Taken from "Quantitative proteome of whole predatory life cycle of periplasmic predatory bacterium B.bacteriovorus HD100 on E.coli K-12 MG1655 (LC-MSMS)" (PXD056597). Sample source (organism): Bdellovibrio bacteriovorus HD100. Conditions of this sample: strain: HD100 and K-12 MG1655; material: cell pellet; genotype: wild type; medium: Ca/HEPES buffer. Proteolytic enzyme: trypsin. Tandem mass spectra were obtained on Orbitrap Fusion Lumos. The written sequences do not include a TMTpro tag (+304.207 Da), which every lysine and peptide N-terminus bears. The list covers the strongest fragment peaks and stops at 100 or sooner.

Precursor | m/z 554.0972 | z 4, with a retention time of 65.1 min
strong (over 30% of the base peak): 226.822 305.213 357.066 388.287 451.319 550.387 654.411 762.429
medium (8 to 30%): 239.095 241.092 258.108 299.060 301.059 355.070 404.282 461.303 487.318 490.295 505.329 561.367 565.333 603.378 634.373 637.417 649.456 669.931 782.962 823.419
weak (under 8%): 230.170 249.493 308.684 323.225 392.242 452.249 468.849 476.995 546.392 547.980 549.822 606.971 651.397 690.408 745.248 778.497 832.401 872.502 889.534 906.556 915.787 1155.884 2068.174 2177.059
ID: VTEQLKQEVVK (near certain, 99%)
Molecular formula: C81[13C]21H176N18[15N]6O28
Mass error: -0.7 ppm
Matched intensity: 48%
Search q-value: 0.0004
Source protein: Hypothetical abductin-like protein (Bd2372, Q6MKL6)
Location: 127-137
Organism: Bdellovibrio bacteriovorus
Ion assignments: y1 at 451.319 | y2 at 550.387 | b6++ at 654.411 | b4 at 762.429 | tag ion at 305.213 | b3 at 634.373 | b1 at 404.282 | y3 at 649.456 | b2 at 505.329 | int. KQ at 561.367 | b8++ at 782.962 | b2-H2O at 487.318 | y6++ at 669.931 | int. EQ at 258.108 | int. KQE at 690.408 | y4 at 778.497 | y5-NH3 at 889.534 | y5 at 906.556 | int. LK at 546.392